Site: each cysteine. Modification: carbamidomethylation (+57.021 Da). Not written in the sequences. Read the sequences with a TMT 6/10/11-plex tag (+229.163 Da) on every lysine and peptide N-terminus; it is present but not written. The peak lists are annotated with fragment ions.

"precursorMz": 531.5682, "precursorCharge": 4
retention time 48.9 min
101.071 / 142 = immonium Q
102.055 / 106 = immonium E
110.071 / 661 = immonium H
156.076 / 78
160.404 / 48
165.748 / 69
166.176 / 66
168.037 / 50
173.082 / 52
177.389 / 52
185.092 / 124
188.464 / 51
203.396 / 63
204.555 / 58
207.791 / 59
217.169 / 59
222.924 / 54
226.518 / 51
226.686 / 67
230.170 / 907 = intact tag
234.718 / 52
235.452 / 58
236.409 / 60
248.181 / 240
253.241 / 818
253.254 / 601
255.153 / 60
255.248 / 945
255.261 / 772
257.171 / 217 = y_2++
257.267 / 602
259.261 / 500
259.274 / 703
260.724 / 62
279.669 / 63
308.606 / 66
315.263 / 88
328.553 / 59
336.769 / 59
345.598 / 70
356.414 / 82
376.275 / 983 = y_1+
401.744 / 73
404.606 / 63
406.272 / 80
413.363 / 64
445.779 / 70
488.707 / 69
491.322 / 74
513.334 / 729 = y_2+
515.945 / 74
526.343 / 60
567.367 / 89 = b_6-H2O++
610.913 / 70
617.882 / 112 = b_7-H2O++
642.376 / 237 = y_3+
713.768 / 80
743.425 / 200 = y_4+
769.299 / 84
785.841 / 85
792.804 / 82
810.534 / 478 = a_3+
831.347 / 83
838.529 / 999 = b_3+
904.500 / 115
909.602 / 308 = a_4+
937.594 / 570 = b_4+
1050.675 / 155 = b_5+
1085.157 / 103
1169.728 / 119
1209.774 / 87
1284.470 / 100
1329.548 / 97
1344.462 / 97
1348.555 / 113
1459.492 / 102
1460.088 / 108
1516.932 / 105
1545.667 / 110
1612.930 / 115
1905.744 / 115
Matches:
* KNHVITTQTEHK (secure, 99%)
Modifications: only the fixed ones
Chemical formula: C85[13C]12H162N23[15N]3O26
Calculated mass: 2122.2467 Da
Precursor mass error: -1.4 ppm
Share of listed intensity explained: 42%
Cleavages seen: 7 of 11
Species: Mytilus galloprovincialis
Observed mass: 2122.244 Da

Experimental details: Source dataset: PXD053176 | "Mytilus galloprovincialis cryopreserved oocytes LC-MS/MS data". The sample analysed here came from Mytilus galloprovincialis. The sample: material: oocytes; multiplexed conditions: seawater control, DMSO 1.5 M, ethylene glycol 1.5 M, each cryoprotectant with flash freezing or monitored slow freezing; fraction: 6. The digesting enzyme was trypsin. The measurements were made on LTQ Orbitrap Elite.